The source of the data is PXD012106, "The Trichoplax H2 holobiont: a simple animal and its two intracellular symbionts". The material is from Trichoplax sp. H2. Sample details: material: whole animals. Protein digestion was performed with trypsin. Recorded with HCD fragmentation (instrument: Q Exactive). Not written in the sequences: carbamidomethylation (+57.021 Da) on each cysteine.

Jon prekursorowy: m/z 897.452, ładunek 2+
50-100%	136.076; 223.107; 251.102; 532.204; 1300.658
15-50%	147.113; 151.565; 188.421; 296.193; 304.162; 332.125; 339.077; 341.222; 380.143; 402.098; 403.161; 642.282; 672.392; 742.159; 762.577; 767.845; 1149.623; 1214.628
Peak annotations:
| m/z | ion |
|---|---|
| 147.113 | y1+ +K |
| 672.392 | y6+ |
| 1149.623 | y10+ |
| 332.125 | b3+ +[-17.0265]-QYG |
| 403.161 | b4+ +A |
| 532.204 | b5+ +E |
| 136.076 | imm Y |
Top candidate: [-17.0265]-QYGAEIYVNTPVTDLK (prob. 0.90)
Calculated monoisotopic mass: 1792.8883 Da | Matched intensity: 37% | Cleavages seen: 6 of 15 | Source protein: Dimethylglycine dehydrogenase (TRIADDRAFT_54121, B3RR61) | Location: 230-245 | Precursor neutral mass: 1792.889 Da